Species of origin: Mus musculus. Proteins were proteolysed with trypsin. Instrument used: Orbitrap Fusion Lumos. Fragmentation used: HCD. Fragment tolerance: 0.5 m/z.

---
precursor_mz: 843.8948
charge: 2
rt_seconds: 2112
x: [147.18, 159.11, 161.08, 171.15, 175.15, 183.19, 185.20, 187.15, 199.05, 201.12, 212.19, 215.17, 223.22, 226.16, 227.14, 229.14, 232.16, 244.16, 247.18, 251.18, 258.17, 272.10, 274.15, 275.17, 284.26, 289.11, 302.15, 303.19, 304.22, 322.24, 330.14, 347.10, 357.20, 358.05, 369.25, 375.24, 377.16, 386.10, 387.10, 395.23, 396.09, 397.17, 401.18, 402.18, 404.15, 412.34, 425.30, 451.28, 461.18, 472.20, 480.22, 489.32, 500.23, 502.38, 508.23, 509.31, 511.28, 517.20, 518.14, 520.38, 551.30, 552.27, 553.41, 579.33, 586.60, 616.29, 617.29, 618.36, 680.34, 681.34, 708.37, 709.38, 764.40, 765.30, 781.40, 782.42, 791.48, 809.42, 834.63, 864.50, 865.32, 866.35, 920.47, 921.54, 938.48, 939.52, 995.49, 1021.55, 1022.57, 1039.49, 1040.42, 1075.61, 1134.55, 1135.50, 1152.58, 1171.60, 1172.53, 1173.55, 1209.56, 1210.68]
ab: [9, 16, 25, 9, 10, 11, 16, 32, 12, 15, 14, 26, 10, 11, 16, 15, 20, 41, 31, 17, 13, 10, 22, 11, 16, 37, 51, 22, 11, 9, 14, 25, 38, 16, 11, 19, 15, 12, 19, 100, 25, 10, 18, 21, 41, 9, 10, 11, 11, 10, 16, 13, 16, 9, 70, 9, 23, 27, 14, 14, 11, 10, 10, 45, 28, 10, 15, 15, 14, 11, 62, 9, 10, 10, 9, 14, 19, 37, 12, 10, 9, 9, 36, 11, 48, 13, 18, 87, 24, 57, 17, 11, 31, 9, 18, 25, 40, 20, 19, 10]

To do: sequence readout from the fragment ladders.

The 2+ precursor ion, m/z 843.8948, has neutral mass 1685.775 Da.

The b series is read from the N-terminus and starts from a proton (1.007):
b2 258.17: +257.16 = a gap (could be A + W, or E + K/Q, or R + T, in either order)
b3 395.23: +137.06 = H
b4 508.23: +113.00 = L/I
b5 579.33: +71.10 = A
b6 708.37: +129.04 = E
b7 809.42: +101.05 = T
b8 938.48: +129.06 = E
b9 1039.49: +101.01 = T
b10 1152.58: +113.09 = L/I
b11 1209.56: +56.98 = G
How far from the last b ion to MH+ minus water? 459.21 = an unresolved gap

The steps fix {257.16}HLAETETLG{459.21}, where a mass stands for residues that they leave open. L stands for leucine or isoleucine, which have the same mass.

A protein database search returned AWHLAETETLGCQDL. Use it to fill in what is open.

257.16 Da is AW, whose residues add up to 257.116.
459.21 Da is CQDL, whose residues add up to 459.179.
Calculated mass 1685.772 Da; observed 1685.775 Da.

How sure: 99%
Interpreted peaks: b3 (395.23), b9-H2O (1021.55), b4 (508.23), b6 (708.37), b9 (1039.49), b8 (938.48), b5 (579.33), y3-H2O (357.20), b7 (809.42), b8-H2O (920.47), b10-H2O (1134.55), y2 (247.18), y5-H2O (517.20), b3 iso1 (396.09), b9-H2O iso1 (1022.57), b7-H2O (791.48), b11 (1209.56), y3 (375.24), b10 (1152.58), b9 iso1 (1040.42), immonium W (159.11), b3-H2O (377.16), y2-H2O (229.14), a6 (680.34), b2 (258.17), b8 iso1 (939.52), a5 (551.30), y4-NH3 (461.18), b8-H2O iso1 (921.54), b11 iso1 (1210.68), b6 iso1 (709.38), b4 iso1 (509.31), b10-H2O iso1 (1135.50)